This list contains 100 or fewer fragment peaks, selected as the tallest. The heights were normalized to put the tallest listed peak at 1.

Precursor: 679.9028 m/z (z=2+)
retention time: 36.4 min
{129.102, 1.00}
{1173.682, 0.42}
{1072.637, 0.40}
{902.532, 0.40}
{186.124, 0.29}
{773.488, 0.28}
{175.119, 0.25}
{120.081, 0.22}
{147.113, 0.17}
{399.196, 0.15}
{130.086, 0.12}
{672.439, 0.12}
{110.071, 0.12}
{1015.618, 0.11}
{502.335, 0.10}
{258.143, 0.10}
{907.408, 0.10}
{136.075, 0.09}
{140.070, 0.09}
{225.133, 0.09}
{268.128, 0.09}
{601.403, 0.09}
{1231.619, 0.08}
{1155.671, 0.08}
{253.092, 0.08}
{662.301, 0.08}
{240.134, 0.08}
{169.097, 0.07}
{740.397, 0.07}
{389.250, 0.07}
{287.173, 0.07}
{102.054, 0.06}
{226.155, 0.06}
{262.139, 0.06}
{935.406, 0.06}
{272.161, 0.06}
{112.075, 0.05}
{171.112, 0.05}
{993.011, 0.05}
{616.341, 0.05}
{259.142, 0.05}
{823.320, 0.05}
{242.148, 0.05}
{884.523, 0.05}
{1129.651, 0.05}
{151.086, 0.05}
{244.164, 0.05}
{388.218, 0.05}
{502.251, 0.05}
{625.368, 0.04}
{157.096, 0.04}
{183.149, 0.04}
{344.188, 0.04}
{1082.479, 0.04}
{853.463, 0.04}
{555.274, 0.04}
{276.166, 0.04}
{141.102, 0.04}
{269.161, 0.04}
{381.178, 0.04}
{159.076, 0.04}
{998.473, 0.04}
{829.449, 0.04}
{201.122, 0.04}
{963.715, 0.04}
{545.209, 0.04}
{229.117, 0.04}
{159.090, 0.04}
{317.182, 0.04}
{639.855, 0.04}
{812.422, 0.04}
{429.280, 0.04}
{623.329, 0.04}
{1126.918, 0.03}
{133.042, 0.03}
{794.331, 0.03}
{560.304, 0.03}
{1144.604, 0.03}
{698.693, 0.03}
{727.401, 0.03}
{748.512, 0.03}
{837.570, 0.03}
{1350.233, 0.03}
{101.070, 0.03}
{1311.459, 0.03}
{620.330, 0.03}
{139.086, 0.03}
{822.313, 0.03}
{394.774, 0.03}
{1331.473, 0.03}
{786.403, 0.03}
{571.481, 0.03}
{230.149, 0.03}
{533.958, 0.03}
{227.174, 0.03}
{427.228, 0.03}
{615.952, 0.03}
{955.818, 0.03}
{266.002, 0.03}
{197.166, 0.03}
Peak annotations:
imm E: 102.05
b2-NH3: 169.10
y1: 175.12
b2: 186.12
y2-NH3: 259.14
b3-H2O: 269.16
int. TGL: 272.16
y2: 276.17
b3: 287.17
y3: 389.25
y4: 502.34
y5: 601.40
y6: 672.44
b8-H2O: 740.40
y7: 773.49
y8-H2O: 884.52
y8: 902.53
y9: 1015.62
y10: 1072.64
y11-H2O: 1155.67
y11: 1173.68
Best match: GKTGLETAVLLTR
Confidence: almost certain, 99%
Modifications: none | Calculated monoisotopic mass: 1357.7929 Da | Error: -1.4 ppm | Share of listed intensity explained: 38% | Order taken from the database: G1-K2

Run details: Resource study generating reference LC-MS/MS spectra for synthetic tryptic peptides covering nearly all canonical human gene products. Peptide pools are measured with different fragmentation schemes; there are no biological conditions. These are HCD spectra. The peptides are synthetic standards.